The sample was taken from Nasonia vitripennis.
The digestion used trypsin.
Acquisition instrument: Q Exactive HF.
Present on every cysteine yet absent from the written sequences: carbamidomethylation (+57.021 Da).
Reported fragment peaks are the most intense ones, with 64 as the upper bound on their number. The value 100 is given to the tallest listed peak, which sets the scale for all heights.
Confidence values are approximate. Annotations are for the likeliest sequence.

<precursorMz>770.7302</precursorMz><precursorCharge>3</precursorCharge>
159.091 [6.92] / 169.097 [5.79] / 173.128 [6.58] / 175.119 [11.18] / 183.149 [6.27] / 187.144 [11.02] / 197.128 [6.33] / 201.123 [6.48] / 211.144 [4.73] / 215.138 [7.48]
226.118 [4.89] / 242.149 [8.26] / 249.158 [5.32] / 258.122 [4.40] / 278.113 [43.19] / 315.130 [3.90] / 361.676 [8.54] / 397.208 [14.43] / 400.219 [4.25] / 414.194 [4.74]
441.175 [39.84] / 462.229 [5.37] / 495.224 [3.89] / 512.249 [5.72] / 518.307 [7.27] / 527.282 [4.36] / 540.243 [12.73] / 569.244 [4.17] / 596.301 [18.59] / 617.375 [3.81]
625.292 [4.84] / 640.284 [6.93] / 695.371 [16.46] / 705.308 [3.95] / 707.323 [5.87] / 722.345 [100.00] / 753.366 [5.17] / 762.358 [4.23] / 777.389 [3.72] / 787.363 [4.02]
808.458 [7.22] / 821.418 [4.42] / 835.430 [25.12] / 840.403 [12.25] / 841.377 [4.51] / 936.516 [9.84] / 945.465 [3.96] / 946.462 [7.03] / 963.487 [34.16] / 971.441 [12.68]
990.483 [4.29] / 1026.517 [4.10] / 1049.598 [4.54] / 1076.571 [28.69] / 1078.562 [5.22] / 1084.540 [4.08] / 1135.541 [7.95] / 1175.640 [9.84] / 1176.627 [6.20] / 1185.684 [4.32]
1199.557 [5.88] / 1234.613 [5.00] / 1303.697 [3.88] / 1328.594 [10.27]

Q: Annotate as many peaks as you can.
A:
  175.119 y1 +R
  462.229 y4 +TGE
  625.292 y5 +Y
  722.345 y6 +P
  361.676 y6²⁺
  835.430 y7 +I
  963.487 y8 +Q
  1076.571 y9 +I
  1175.640 y10 +V
  1303.697 y11 +Q
  278.113 b2 +YN
  441.175 b3 +Y
  540.243 b4 +V
  821.418 b7 +PAL
  1135.541 b10 +DAQ
  1234.613 b11 +V
  946.462 y8-NH3
  512.249 a4
  169.097 int. PA
  183.149 int. IP-CO
  197.128 int. VP
  211.144 int. IP
  242.149 int. IQ
  315.130 int. DAQ
  397.208 int. PALD
  414.194 int. DAQV
  596.301 int. PALDAQ

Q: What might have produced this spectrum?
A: YNYVPALDAQVIQIPYTGER (prob. 99%)